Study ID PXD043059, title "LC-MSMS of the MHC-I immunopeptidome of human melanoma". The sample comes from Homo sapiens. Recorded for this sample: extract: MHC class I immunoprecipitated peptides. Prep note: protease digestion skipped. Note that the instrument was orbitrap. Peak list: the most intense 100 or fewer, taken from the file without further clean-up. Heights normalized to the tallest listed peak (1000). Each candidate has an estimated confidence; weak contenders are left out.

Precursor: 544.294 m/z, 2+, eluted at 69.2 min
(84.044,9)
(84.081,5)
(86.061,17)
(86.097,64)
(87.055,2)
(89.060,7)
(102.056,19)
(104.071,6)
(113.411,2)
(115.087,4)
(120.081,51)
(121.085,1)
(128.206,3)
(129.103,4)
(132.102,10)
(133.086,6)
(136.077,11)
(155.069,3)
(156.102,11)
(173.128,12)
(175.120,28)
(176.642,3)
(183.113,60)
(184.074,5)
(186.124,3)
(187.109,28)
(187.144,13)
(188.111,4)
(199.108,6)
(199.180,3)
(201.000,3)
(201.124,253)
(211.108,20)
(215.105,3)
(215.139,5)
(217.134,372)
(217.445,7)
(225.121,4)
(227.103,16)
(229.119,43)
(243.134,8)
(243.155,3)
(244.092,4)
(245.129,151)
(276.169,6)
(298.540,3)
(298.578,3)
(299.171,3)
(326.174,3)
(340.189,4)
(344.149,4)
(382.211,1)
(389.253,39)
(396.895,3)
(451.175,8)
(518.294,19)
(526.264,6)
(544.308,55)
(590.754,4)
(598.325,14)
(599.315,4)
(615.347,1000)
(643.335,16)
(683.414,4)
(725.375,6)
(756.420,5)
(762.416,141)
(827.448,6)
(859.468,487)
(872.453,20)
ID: EVPFPEITR
Est. probability: 0.99
Modified residues: none; Formula: C50H78N12O15; Intensity explained: 88%; Bond coverage: 7 of 8; Source protein: High mobility group protein 20A (HMG20A, Q9NP66); Protein positions: 127-135; Protein's organism: Homo sapiens; Neutral mass: 1086.573 Da
Fragment ions:
imm(E-H2O): 84.044
imm(L/I): 86.097
a1: 102.056
imm(F): 120.081
imm(F) M+1: 121.085
y1: 175.120
int. IT-CO: 187.144
int. PE-CO: 199.108
a2: 201.124
b2-H2O: 211.108
int. IT: 215.139
int. PF-CO: 217.134
int. PE: 227.103
b2: 229.119
int. EI: 243.134
int. PF: 245.129
y2: 276.169
y5-H2O(2+): 299.171
b3: 326.174
int. PEI: 340.189
y3: 389.253
y4: 518.294
y5-NH3: 598.325
y5: 615.347
y6: 762.416
y7: 859.468